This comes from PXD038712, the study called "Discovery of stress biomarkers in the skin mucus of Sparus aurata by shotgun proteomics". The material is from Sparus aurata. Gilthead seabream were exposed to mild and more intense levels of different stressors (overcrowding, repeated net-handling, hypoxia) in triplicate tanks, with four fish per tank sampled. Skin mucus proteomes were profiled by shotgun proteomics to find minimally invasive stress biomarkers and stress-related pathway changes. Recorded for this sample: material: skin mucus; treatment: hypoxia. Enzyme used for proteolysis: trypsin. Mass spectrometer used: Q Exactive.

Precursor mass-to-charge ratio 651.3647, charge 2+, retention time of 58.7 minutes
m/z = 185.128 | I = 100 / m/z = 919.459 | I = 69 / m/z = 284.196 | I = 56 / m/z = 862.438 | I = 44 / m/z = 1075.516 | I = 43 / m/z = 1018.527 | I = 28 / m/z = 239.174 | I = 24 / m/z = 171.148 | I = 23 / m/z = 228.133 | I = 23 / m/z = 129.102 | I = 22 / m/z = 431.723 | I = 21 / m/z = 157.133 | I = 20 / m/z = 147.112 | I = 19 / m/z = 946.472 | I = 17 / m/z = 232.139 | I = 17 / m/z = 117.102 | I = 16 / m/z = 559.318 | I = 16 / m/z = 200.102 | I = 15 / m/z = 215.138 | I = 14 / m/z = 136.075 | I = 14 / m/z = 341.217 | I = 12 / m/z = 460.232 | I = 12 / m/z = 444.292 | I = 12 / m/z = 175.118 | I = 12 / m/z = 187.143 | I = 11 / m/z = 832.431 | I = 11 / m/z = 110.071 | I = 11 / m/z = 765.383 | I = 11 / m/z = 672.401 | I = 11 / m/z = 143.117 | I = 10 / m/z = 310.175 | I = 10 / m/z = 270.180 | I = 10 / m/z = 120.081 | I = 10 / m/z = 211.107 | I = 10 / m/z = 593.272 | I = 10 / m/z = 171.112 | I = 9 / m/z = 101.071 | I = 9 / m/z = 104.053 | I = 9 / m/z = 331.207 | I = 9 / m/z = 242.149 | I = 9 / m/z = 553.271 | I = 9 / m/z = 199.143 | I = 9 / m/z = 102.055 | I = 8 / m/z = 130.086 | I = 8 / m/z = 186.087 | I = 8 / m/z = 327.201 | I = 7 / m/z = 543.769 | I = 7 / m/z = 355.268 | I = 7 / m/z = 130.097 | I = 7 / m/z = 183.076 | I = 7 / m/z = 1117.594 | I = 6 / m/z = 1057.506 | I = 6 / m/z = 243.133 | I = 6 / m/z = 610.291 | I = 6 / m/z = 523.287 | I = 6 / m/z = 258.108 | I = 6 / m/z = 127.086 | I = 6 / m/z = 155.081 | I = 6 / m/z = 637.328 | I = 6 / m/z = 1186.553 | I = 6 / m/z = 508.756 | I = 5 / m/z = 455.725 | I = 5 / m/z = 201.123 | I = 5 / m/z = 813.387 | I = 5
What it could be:
1. IAVVGPGANNVYK (confidence 99%)
Elemental formula: C59H96N16O17 | Calculated mass: 1300.7139 Da | Precursor mass error: +0.7 ppm | Cleavages seen: 9 of 12 | Organism: Sparus aurata | Observed mass: 1300.715 Da | Order not shown by the fragments: I1-A2, G7-A8, N10-V11
Annotated peaks: 185.13 b2, 919.46 y9, 284.20 b3, 862.44 y8, 1018.53 y10, 171.15 internal VV-CO, 129.10 y1-H2O, 431.72 y8(2+), 157.13 a2, 147.11 y1, 136.08 immonium Y, 460.23 y9(2+), 765.38 y7, 143.12 internal AV-CO, 310.18 y2, 270.18 internal AVV, 171.11 internal AV, 553.27 internal PGANNV, 199.14 internal VV, 130.09 y1-NH3, 186.09 internal AN, 327.20 internal AVVG, 1117.59 y11, 523.29 y4, 127.09 internal GP-CO, 155.08 internal GP, 637.33 y5